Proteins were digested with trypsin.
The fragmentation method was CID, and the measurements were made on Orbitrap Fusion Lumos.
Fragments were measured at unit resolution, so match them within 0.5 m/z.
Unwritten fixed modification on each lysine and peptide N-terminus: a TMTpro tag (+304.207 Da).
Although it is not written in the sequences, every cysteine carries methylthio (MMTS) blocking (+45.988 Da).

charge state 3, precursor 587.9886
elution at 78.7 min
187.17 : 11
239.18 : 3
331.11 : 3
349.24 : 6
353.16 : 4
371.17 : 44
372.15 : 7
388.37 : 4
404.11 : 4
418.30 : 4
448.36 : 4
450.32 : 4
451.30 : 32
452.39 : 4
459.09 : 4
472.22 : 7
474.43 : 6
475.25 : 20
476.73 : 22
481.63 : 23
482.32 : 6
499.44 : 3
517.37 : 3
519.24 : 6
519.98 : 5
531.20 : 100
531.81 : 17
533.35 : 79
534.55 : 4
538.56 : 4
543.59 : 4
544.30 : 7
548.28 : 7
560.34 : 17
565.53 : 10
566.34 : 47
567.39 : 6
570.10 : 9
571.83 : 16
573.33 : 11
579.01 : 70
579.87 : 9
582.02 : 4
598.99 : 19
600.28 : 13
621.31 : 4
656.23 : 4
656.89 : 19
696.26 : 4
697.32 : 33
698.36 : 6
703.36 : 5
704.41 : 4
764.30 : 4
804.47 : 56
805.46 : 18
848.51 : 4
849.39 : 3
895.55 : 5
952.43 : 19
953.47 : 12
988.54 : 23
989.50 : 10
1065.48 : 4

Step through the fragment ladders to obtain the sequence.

From precursor m/z 587.9886 and charge 3+, the neutral mass comes to 1760.944 Da.

In the y series, reading runs from the C-terminus and begins at water plus a proton (19.018):
y1 451.30: +432.28 = K(+304.21)
y2 566.34: +115.04 = D
y3 697.32: +130.98 = M
Intact peptide (MH+) less the final y ion: 1064.63 = a gap, not read here

Reading the b ions from the N-terminus, with a proton (1.007) as the start:
b 764.30: +763.29 = a gap, not read here
b 895.55: +131.25 = M
b 952.43: +56.88 = G
b 1065.48: +113.05 = L/I
Difference between MH+ less water and the last b ion: 678.46 = a gap, not read here

What the steps support is {763.29}MGLMDK; they leave the rest open. L is written for L/I.

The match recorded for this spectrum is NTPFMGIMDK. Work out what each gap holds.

Gap 763.29 -> [TMTpro]-NTPF (763.419)
Whole peptide: calculated 1760.945 Da, measured 1760.944.

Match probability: 99%
Assignments:
y1+: 451.30
y2+: 566.34
y3+: 697.32
y3++: 349.24
y7++: 573.33
b4+: 764.30
b5+: 895.55
b5++: 448.36
b6+: 952.43
b6++: 476.73
b7+: 1065.48
b7++: 533.35
b8++: 598.99
y2-H2O+: 548.28
b3-NH3+: 600.28
y1+ isotope: 452.39
y2+ isotope: 567.39
y3+ isotope: 698.36
b6+ isotope: 953.47